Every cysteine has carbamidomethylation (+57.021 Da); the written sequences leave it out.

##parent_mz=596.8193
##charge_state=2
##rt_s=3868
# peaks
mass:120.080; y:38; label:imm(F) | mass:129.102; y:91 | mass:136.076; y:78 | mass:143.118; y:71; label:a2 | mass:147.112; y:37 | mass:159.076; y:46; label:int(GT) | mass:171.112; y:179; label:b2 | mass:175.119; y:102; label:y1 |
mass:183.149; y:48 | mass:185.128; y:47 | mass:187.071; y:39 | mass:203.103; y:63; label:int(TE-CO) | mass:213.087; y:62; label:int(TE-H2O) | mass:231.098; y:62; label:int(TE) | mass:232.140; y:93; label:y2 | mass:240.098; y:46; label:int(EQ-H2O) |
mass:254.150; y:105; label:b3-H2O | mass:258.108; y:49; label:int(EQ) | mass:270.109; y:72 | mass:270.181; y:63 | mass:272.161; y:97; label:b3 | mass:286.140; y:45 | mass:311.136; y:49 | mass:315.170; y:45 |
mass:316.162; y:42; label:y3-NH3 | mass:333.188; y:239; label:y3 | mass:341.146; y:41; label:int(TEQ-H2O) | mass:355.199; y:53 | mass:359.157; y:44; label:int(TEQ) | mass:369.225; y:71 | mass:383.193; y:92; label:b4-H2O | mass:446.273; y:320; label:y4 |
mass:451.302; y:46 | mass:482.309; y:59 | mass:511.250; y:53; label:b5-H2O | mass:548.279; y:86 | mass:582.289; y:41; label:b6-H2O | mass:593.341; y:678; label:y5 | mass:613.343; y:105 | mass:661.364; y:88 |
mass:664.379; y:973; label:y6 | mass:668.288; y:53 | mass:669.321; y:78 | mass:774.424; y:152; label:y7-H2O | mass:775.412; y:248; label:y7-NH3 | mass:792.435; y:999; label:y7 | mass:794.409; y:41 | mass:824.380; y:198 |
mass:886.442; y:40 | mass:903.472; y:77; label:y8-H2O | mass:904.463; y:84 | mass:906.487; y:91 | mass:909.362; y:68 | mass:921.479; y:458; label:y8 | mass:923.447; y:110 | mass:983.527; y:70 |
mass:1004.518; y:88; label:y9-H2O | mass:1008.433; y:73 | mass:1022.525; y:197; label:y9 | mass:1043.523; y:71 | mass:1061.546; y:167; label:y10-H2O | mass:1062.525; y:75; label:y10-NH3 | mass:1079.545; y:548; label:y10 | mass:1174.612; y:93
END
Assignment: LGTEQAFLTGR
Chance of being right: 0.99
Calculated monoisotopic mass: 1191.6248 Da
Source protein: Serine/threonine-protein phosphatase PGAM5, mitochondrial (g.17149, A0A1B6EXN2)
Observed mass: 1191.624 Da
Residues whose order the peaks leave open: none

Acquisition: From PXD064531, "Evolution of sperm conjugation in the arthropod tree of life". Sample details: organism: Cuerna striata; material: spermatostyles (pooled from several males); extract: SDS-PAGE gel slice, in-gel tryptic digest; fraction: gel slice 2. Protein digestion was performed with trypsin. Mass spectrometer: Orbitrap Fusion Lumos.